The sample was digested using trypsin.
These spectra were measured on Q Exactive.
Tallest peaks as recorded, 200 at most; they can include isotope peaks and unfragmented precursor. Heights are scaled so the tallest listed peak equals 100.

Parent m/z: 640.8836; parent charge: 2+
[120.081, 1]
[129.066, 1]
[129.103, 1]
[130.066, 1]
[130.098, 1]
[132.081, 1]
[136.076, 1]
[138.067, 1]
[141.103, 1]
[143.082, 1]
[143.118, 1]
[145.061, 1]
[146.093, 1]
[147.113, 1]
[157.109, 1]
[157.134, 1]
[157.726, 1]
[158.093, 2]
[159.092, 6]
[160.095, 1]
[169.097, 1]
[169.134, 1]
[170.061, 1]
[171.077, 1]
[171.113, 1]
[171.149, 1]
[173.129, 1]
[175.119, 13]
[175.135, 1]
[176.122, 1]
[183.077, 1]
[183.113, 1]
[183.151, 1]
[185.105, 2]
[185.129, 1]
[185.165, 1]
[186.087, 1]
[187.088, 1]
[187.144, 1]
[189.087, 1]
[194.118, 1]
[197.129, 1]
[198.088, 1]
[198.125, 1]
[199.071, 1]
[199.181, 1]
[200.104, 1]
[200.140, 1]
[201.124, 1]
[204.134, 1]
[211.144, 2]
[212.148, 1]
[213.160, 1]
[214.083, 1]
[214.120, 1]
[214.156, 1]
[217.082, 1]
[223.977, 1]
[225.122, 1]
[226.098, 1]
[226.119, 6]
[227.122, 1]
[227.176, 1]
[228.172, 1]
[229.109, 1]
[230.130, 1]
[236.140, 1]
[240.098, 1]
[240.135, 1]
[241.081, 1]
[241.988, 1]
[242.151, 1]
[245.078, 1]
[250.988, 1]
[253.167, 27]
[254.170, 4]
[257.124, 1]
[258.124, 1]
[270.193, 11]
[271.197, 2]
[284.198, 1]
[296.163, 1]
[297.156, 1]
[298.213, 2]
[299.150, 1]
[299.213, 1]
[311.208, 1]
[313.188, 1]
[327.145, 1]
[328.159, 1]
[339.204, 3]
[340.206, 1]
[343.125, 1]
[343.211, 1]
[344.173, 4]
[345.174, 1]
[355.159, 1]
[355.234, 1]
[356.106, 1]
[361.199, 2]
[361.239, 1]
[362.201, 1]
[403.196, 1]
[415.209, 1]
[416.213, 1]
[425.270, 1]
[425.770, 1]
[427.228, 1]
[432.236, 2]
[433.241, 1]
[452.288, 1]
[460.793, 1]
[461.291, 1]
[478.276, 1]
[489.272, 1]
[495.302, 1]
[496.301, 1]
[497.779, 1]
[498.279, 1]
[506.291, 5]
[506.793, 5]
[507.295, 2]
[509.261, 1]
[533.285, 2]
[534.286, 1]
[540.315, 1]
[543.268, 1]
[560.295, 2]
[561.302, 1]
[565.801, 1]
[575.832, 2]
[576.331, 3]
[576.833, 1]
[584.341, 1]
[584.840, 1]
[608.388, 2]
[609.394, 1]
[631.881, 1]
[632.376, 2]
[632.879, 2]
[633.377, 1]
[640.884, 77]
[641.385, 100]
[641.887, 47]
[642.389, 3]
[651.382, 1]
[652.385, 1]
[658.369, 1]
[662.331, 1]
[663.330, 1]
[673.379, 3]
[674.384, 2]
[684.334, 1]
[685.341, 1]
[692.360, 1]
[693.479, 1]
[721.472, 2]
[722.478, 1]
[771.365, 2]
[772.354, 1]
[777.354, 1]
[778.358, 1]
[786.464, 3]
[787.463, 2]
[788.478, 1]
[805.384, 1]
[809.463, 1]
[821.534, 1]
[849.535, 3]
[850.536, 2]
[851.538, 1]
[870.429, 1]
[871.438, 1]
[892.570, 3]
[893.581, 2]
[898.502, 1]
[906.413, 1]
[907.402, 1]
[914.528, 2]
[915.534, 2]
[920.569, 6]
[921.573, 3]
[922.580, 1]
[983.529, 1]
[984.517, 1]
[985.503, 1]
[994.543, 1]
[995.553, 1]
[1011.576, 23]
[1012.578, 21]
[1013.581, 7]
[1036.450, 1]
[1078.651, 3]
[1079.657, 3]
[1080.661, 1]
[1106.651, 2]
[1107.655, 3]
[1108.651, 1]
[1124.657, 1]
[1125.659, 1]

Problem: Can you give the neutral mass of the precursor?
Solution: Evaluating 2 × (m/z − 1.00728) gives 1279.753 Da.

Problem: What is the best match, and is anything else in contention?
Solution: LRPQILQAWR - 0.99

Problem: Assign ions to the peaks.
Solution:
parent 2+ M+1 641.385
parent 2+ 640.884
parent 2+ M+2 641.887
b2-NH3 253.167
y8 1011.576
y8 M+1 1012.578
y1 175.119
b2 270.193
y8 M+2 1013.581
int(PQ) 226.119
b8 920.569
imm W 159.092
y8 2+ 506.291
y8 2+ M+1 506.793
b2-NH3 M+1 254.170
y2-NH3 344.173
y6 786.464
b8 M+1 921.573
a9 1078.651
b7 849.535
y5 673.379
int(PQI) 339.204
a8 892.570
parent 2+ M+3 642.389
a9 M+1 1079.657
y9-NH3 2+ M+1 576.331
b9 M+1 1107.655
y6 M+1 787.463
y9-NH3 2+ 575.832
y3 432.236
b9 1106.651
y1-NH3 158.093
y2 361.199
a8 M+1 893.581
b6 721.472
b5 608.388
y7 914.528
y5 M+1 674.384
parent-NH3 2+ 632.376
parent-NH3 2+ M+1 632.879
b2 M+1 271.197
b7 M+1 850.536
y7 M+1 915.534
y4 560.295
y8 2+ M+2 507.295
int(QI) 242.151
b6 M+1 722.478
y1 M+1 176.122
y3-NH3 415.209
y8-NH3 2+ 497.779
b4 495.302
y3 M+1 433.241
b5 M+1 609.394
int(AW) 258.124
y8-NH3 994.543
a9 M+2 1080.661
a6 693.479
y2-NH3 M+1 345.174
int(PQILQA) 651.382
b8 M+2 922.580
y8-NH3 2+ M+1 498.279
int(PQ-CO) 198.125
b9 M+2 1108.651
y8-NH3 M+1 995.553
int(PQIL) 452.288
y9 2+ 584.341
int(IL-CO) 199.181
y6 M+2 788.478
imm W M+1 160.095
y1-H2O 157.109
parent-NH3 2+ M+2 633.377
int(QIL) 355.234
parent-H2O 2+ 631.881
b7 2+ 425.270
b4-NH3 478.276
b4 M+1 496.301
a7 821.534
int(PQI) M+1 340.206
y2 M+1 362.201
int(QI-CO) 214.156
y9-NH3 2+ M+2 576.833
int(PQILQA) M+1 652.385
b6 2+ 361.239
b7 M+2 851.538
int(IL) 227.176
y3-NH3 M+1 416.213
int(QA) 200.104
y4 M+1 561.302
y4-NH3 543.268
int(PQ) M+1 227.122
b8 2+ 460.793
int(LQA) 313.188
b7 2+ M+1 425.770
b8 2+ M+1 461.291
int(AW-CO) 230.130
Looks chimeric with: VAQQLLSGSEEDETAWR (3+), giving b2 171.113, b4 427.228, y4 533.285, b5 540.315, y5 662.331, y6 777.354